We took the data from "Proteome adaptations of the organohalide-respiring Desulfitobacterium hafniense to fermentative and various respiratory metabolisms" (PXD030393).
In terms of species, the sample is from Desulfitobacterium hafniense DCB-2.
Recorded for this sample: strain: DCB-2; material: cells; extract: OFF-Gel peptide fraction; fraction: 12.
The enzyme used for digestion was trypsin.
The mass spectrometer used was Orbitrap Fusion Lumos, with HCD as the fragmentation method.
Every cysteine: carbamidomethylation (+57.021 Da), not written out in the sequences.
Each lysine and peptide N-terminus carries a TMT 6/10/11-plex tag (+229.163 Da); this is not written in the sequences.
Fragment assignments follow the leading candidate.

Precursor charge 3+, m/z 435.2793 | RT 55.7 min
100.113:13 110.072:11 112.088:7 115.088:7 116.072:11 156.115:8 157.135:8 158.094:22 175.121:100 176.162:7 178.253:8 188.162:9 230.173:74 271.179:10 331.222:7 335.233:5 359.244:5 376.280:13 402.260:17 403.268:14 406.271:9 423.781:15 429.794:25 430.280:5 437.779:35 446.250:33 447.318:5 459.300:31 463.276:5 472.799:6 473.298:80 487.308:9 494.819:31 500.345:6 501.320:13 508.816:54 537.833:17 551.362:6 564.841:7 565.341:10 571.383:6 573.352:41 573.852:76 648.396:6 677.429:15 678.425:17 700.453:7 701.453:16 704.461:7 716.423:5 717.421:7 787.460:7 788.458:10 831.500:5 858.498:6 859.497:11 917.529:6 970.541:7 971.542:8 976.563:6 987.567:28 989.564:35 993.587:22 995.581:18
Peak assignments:
y1 175.121
y3 359.244
y4 430.280
y5 501.320
y6++ 429.794
y7++ 487.308
b1 331.222
b2 446.250
b3++ 402.260
b4++ 437.779
b5++ 473.298
b6++ 508.816
y1-NH3 158.094
y2-NH3 271.179
int KAA 500.345
int KAAA 571.383
Imm-R-NH3 112.088
cleaved tag 230.173
Call: TDKAAALR
How sure: 99%
PTMs: only the fixed ones; Monoisotopic mass: 1302.8025 Da; Bond coverage: 7 of 7; Protein match: S-adenosylmethionine synthase (metK, B8FSB9); Location: 384-391; Species: Desulfitobacterium hafniense; Precursor neutral mass: 1302.816 Da; Order not shown by the fragments: none